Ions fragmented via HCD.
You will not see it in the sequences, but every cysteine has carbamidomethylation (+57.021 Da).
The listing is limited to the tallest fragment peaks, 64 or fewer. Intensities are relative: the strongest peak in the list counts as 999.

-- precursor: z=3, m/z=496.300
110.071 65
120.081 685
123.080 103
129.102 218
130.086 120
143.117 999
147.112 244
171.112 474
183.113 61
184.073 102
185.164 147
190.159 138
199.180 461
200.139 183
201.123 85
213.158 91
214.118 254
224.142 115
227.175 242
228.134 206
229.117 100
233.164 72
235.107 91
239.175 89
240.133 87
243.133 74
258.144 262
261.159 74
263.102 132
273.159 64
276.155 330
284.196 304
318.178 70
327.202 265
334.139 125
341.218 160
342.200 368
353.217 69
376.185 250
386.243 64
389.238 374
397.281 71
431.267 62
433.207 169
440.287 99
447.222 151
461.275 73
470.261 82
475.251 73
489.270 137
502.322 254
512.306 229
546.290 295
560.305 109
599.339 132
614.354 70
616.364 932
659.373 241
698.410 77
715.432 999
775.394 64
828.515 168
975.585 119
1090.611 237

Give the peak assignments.
y1 +K 147.11 | y2 +E 276.16 | y3 +L 389.24 | y4 +L 502.32 | y5 +N 616.36 | y6 +V 715.43 | y7 +L 828.52 | y8 +F 975.59 | y9 +D 1090.61 | b2 +AV 171.11 | b3 +I 284.20 | b4 +L 397.28 | b5 +D 512.31 | b6 +F 659.37 | y1-H2O 129.10 | y1-NH3 130.09 | y2-H2O 258.14 | y5-NH3 599.34 | y6-NH3 698.41 | a2 143.12 | int. VI-CO 185.16 | int. IL-CO 199.18 | int. NL-CO 200.14 | int. LD-CO 201.12 | int. VI 213.16 | int. VN 214.12 | int. IL 227.18 | int. NL 228.13 | int. LD 229.12 | int. FL-CO 233.16 | int. DF-CO 235.11 | int. LE 243.13 | int. FL 261.16 | int. DF 263.10 | int. LVN 327.20 | int. NLL 341.22 | int. ILD 342.20 | int. LDF 376.19 | int. LVNL 440.29 | int. NLLE 470.26 | int. DFLV 475.25 | int. ILDF 489.27 | imm F 120.08

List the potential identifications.
#1 AVILDFLVNLLEK 0.99

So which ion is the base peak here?
That peak, m/z 143.117, is a2: the first 2 residues (AV), charge 1+, minus CO.

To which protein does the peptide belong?
Collagen alpha-3(VI) chain (COL6A3, P12111), residues 259 to 271.